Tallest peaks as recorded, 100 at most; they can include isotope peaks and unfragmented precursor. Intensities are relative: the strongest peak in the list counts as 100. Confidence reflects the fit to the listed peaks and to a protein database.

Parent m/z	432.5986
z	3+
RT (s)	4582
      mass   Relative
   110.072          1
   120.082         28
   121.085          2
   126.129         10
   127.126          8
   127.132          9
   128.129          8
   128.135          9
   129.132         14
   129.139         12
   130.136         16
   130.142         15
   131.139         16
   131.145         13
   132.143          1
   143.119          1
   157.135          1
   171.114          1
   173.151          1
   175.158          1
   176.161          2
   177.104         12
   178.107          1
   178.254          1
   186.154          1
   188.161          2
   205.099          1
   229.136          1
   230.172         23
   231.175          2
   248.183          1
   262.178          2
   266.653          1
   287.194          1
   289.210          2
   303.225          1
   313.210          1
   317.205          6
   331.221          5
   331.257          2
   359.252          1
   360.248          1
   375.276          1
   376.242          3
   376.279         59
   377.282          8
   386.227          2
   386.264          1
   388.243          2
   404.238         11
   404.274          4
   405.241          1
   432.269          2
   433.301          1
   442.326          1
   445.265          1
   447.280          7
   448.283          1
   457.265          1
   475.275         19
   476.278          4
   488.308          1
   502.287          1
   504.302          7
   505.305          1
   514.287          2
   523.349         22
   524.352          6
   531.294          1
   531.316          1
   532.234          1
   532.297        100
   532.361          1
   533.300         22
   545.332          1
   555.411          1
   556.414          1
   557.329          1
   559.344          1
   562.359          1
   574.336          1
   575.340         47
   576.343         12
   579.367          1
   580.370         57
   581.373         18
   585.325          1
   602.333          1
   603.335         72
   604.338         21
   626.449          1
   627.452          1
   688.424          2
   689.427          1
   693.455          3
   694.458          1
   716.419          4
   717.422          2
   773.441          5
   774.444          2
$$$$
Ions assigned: 376.28 y1 +K[+229.1629], 523.35 y2 +F, 262.18 y2 2+, 580.37 y3 +G, 693.46 y4 +L, 317.21 b1 +[+229.1629]-S, 404.24 b2 +S, 475.28 b3 +A, 532.30 b4 +G, 603.34 b5 +A, 716.42 b6 +L, 773.44 b7 +G, 359.25 y1-NH3, 562.36 y3-H2O, 386.23 b2-H2O, 457.27 b3-H2O, 514.29 b4-H2O, 585.33 b5-H2O, 289.21 a1, 376.24 a2, 447.28 a3, 504.30 a4, 575.34 a5, 688.42 a6, 143.12 internal LG-CO, 171.11 internal LG, 177.10 internal GF-CO, 205.10 internal GF, 120.08 imm. F, 230.17 intact tag, 126.13 reporter ion, 127.13 reporter ion, 127.13 reporter ion, 128.13 reporter ion, 128.14 reporter ion, 129.13 reporter ion, 129.14 reporter ion, 130.14 reporter ion, 130.14 reporter ion, 131.14 reporter ion, 131.15 reporter ion, 121.09 imm. F isotope, 132.14 reporter ion isotope, 178.11 internal GF-CO isotope, 231.18 intact tag isotope, 377.28 y1 isotope, 405.24 b2 isotope, 448.28 a3 isotope, 476.28 b3 isotope, 505.31 a4 isotope, 524.35 y2 isotope, 533.30 b4 isotope, 576.34 a5 isotope, 581.37 y3 isotope, 604.34 b5 isotope, 689.43 a6 isotope, 694.46 y4 isotope, 717.42 b6 isotope, 774.44 b7 isotope
Shortlist:
1. [+229.1629]-SSAGALGFK[+229.1629] | 99%
Calculated monoisotopic mass: 1294.7651 Da
Backbone bonds with an ion: 8 of 8
Protein: Small ribosomal subunit protein uS11 (rpsK, B8G1Z2)
Location: 45-53
Taxon: Desulfitobacterium hafniense
Observed mass: 1294.774 Da

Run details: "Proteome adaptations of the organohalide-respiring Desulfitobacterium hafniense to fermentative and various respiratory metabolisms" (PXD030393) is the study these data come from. Organism(s): Desulfitobacterium hafniense DCB-2. The sample: strain: DCB-2; material: cells; extract: OFF-Gel peptide fraction; fraction: 12. The protease used was trypsin. MS2 spectra: HCD, acquired on Orbitrap Fusion Lumos.